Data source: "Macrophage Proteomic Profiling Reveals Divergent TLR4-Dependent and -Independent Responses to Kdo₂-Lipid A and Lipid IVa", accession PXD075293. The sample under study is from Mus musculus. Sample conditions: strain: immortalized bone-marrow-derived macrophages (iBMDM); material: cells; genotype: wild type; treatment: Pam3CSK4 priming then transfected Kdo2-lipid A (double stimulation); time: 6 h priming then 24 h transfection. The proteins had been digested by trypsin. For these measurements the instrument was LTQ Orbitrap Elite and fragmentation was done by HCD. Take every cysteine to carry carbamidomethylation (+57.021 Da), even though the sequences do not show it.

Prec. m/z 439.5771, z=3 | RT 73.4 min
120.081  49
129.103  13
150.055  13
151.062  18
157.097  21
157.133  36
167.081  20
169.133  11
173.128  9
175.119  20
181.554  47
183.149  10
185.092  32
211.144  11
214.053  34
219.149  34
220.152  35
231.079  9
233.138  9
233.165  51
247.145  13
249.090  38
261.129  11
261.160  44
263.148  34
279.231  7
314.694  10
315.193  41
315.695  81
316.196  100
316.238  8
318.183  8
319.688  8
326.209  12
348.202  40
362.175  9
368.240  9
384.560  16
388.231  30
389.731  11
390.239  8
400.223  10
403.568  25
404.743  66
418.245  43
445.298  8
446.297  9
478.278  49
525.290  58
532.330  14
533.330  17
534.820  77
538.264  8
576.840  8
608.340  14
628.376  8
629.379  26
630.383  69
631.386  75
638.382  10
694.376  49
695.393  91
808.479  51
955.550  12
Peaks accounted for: 175.119 -> y_1 +R; 388.231 -> y_3 +NV; 525.290 -> y_4 +H; 263.148 -> y_4(2+); 319.688 -> y_5(2+) +L; 695.393 -> y_6 +G; 348.202 -> y_6(2+); 808.479 -> y_7 +L; 404.743 -> y_7(2+); 955.550 -> y_8 +F; 478.278 -> y_8(2+); 534.820 -> y_9(2+) +L; 608.340 -> y_10(2+) +M(+15.99); 249.090 -> b_2 +TM(+15.99); 362.175 -> b_3 +L; 185.092 -> b_2-CH4SO; 231.079 -> b_2-H2O; 418.245 -> precursor-CH4SO(3+); 318.183 -> FLG internal; 120.081 -> imm. F
Plausible peptides:
- TM(+15.99)LFLGLHNVR [99%]
Modified residues: oxidation on M2
Chemical formula: C59H97N17O15S
Theoretical neutral mass: 1315.7071 Da
Precursor error: +1.8 ppm
Intensity explained: 41%
Cleavages seen: 9 of 10
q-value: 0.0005
Organism: Mus musculus
Residues the ladder does not order: N9-V10